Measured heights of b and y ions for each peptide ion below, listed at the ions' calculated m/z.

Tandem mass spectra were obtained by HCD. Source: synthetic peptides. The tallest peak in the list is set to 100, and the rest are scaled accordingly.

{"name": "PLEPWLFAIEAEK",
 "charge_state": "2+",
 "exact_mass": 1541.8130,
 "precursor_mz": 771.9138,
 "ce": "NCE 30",
 "MZ": [147.11, 211.14, 340.19, 347.19, 437.24, 476.24, 589.32, 602.32, 660.36, 666.85, 736.40, 807.42, 920.51, 1106.59, 1203.64, 1332.68, 1445.77],
 "i": [8, 60, 61, 3, 4, 8, 5, 23, 14, 5, 5, 31, 15, 8, 100, 21, 6],
 "ann": ["y1+", "b2+", "b3+", "y3+", "b4+", "y4+", "y5+", "y10++", "y6+", "y11++", "b6+", "y7+", "y8+", "y9+", "y10+", "y11+", "y12+"]}

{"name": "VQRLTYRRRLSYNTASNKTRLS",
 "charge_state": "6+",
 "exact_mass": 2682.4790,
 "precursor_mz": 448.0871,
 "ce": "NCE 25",
 "MZ": [403.23, 438.75, 447.90, 476.28, 477.29, 489.27, 569.66, 627.02],
 "i": [62, 50, 25, 100, 25, 12, 38, 12],
 "ann": ["y7++", "y8++", "y12+++", "y4+", "b11+++", "y9++", "b13+++", "b15+++"]}

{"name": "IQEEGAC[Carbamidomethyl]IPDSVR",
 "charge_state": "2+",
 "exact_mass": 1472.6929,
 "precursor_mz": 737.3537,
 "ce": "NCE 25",
 "MZ": [175.12, 242.15, 361.22, 371.19, 476.25, 500.24, 573.30, 616.78, 628.29, 680.81, 686.38, 788.32, 846.41, 901.41, 917.45, 974.47, 1103.52, 1232.56],
 "i": [9, 61, 8, 27, 2, 15, 100, 8, 12, 19, 17, 10, 40, 21, 18, 48, 39, 79],
 "ann": ["y1+", "b2+", "y3+", "b3+", "y4+", "b4+", "y5+", "y11++", "b6+", "y12++", "y6+", "b7+", "y7+", "b8+", "y8+", "y9+", "y10+", "y11+"]}

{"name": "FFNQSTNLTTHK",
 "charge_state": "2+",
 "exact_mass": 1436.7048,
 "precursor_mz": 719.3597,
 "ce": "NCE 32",
 "MZ": [147.11, 284.17, 295.14, 385.22, 409.19, 486.27, 515.27, 537.25, 572.29, 599.35, 645.83, 713.39, 814.44, 901.47, 1029.53, 1143.58],
 "i": [25, 33, 54, 23, 22, 36, 8, 6, 35, 12, 12, 16, 43, 100, 32, 64],
 "ann": ["y1+", "y2+", "b2+", "y3+", "b3+", "y4+", "y9++", "b4+", "y10++", "y5+", "y11++", "y6+", "y7+", "y8+", "y9+", "y10+"]}

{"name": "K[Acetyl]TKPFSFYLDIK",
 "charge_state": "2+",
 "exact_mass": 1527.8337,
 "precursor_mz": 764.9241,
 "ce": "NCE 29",
 "MZ": [147.11, 260.20, 272.16, 375.22, 400.26, 488.31, 521.27, 565.30, 577.82, 629.35, 635.33, 644.38, 651.37, 679.87, 731.41, 798.44, 878.48, 885.47, 1032.54, 1041.54, 1129.59, 1154.62, 1257.69, 1269.65, 1358.74, 1382.74],
 "i": [29, 54, 40, 15, 13, 11, 9, 6, 2, 26, 24, 2, 7, 2, 2, 4, 14, 9, 6, 14, 100, 8, 15, 55, 5, 9],
 "ann": ["y1+", "y2+", "b2+", "y3+", "b3+", "y4+", "b8++", "y9++", "b9++", "y10++", "b10++", "b5+", "y5+", "y11++", "b6+", "y6+", "b7+", "y7+", "y8+", "b8+", "y9+", "b9+", "y10+", "b10+", "y11+", "b11+"]}

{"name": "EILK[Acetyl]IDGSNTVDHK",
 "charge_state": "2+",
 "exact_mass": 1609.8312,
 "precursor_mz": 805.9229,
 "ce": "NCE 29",
 "MZ": [147.11, 243.13, 284.17, 356.22, 399.20, 526.32, 599.31, 628.32, 639.41, 684.86, 713.36, 741.40, 754.43, 800.39, 857.41, 972.44, 1085.52, 1255.63, 1368.71],
 "i": [3, 31, 17, 9, 13, 29, 3, 24, 7, 45, 3, 2, 2, 2, 38, 90, 100, 29, 12],
 "ann": ["y1+", "b2+", "y2+", "b3+", "y3+", "b4+", "y5+", "y11++", "b5+", "y12++", "y6+", "y13++", "b6+", "y7+", "y8+", "y9+", "y10+", "y11+", "y12+"]}

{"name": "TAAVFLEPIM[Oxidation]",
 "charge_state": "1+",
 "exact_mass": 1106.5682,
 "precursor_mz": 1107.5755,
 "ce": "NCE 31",
 "MZ": [166.05, 173.09, 244.13, 279.14, 343.20, 376.19, 490.27, 505.23, 603.35, 732.39],
 "i": [23, 4, 18, 18, 14, 100, 8, 8, 7, 5],
 "ann": ["y1+", "b2+", "b3+", "y2+", "b4+", "y3+", "b5+", "y4+", "b6+", "b7+"]}

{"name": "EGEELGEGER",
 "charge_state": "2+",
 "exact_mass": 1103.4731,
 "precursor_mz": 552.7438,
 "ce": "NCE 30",
 "MZ": [175.12, 187.07, 304.16, 316.11, 330.67, 361.18, 445.16, 490.23, 547.25, 660.33, 789.37, 918.42, 975.44],
 "i": [5, 7, 1, 6, 2, 20, 4, 10, 100, 33, 16, 4, 4],
 "ann": ["y1+", "b2+", "y2+", "b3+", "y6++", "y3+", "b4+", "y4+", "y5+", "y6+", "y7+", "y8+", "y9+"]}

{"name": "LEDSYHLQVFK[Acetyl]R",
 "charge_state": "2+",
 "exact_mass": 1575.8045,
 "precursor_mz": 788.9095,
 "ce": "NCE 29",
 "MZ": [175.12, 243.13, 345.22, 358.16, 445.19, 485.29, 492.29, 566.82, 591.36, 608.26, 610.33, 667.85, 719.42, 732.37, 745.32, 832.50, 858.40, 969.56, 986.46, 1085.53, 1132.63, 1219.66, 1232.59, 1334.69, 1402.70],
 "i": [27, 21, 15, 12, 12, 50, 36, 12, 38, 5, 32, 54, 87, 23, 45, 100, 24, 77, 16, 13, 16, 9, 3, 15, 2],
 "ann": ["y1+", "b2+", "y2+", "b3+", "b4+", "y7++", "y3+", "y8++", "y4+", "b5+", "y9++", "y10++", "y5+", "y11++", "b6+", "y6+", "b7+", "y7+", "b8+", "b9+", "y8+", "y9+", "b10+", "y10+", "b11+"]}